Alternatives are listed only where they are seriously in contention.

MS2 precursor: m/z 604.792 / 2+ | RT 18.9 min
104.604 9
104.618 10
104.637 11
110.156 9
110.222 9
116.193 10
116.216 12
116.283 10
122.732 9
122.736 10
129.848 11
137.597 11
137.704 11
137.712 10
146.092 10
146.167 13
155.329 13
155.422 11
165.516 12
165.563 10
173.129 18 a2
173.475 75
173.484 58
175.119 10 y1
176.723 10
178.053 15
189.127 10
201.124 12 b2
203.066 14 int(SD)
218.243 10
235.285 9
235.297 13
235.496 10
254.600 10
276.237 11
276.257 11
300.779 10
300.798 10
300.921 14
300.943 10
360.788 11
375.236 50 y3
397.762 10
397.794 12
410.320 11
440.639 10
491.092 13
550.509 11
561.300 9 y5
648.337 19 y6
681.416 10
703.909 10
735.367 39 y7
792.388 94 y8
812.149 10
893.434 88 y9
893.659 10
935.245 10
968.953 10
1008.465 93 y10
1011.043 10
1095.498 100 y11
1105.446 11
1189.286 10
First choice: ISDTGSSADSIR
Conf.: secure
Mods: none
Chemical formula: C47H81N15O22
Cleavages seen: 9 of 11
Taxon: Nitratidesulfovibrio vulgaris
Measured neutral mass: 1207.569 Da
Residues whose order the peaks leave open: A8-D9, S10-I11

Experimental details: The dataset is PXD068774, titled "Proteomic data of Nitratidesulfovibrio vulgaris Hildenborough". Sample origin: Nitratidesulfovibrio vulgaris str. Hildenborough. Conditions of this sample: strain: Hildenborough DSM 644; material: whole cell pellet; treatment: no sulfamethoxazole; dose: 0 µM; medium: hydrogen, acetate, sulfate; time: day 31, late stationary phase; extract: tryptic digest of crude extract. Proteins were cut into peptides with trypsin. Acquisition: HCD on Orbitrap Fusion.